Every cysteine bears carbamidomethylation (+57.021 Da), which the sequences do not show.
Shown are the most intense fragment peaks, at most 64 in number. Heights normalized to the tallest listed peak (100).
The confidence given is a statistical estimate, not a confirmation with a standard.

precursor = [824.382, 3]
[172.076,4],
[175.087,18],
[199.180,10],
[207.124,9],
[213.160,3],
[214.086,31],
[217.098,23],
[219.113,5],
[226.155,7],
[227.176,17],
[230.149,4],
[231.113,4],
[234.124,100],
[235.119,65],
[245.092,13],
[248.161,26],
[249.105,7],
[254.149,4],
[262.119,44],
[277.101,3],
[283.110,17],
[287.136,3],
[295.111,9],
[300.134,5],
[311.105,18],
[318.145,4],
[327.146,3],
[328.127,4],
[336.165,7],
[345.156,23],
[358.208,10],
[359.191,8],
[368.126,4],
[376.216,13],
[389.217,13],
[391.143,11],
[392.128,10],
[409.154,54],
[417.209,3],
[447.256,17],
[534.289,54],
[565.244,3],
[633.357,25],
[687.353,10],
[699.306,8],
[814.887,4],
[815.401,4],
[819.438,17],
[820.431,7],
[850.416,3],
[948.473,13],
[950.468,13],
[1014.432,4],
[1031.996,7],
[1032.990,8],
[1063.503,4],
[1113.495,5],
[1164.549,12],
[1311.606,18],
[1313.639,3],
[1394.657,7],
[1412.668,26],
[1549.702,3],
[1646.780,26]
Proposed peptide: NFM[+15.9949]YGPVPHTFTDEWVSAQTK [99%]
Modified residues: oxidation on M3
Molecular formula: C113H159N27O34S
Theoretical neutral mass: 2470.1263 Da
Matched intensity: 75%
Bonds covered: 14 of 20
Protein's organism: Taeniopygia guttata
Interpreted peaks: 248.16 y2; 376.22 y3; 447.26 y4; 534.29 y5; 633.36 y6; 819.44 y7; 948.47 y8; 1063.50 y9; 1164.55 y10; 1412.67 y12; 1646.78 y14; 950.47 y17 2+; 1032.00 y18 2+; 262.12 b2; 409.15 b3; 230.15 y2-H2O; 358.21 y3-H2O; 359.19 y3-NH3; 1394.66 y12-H2O; 814.89 y14-H2O 2+; 245.09 b2-NH3; 345.16 b3-CH4SO; 391.14 b3-H2O; 392.13 b3-NH3; 565.24 b5-CH4SO; 234.12 a2; 207.12 internal PH-CO; 235.12 internal PH; 254.15 internal GPV; 283.11 internal M[+15.9949]Y-CO; 287.14 internal SAQ; 295.11 internal FM[+15.9949]; 311.11 internal M[+15.9949]Y; 318.15 internal YGP; 336.17 internal PHT; 368.13 internal M[+15.9949]YG; 699.31 internal PHTFTD

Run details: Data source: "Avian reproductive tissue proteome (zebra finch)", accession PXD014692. Organism of origin: Taeniopygia guttata. Enzyme used for proteolysis: trypsin. Spectra from Q Exactive, fragmentation method HCD.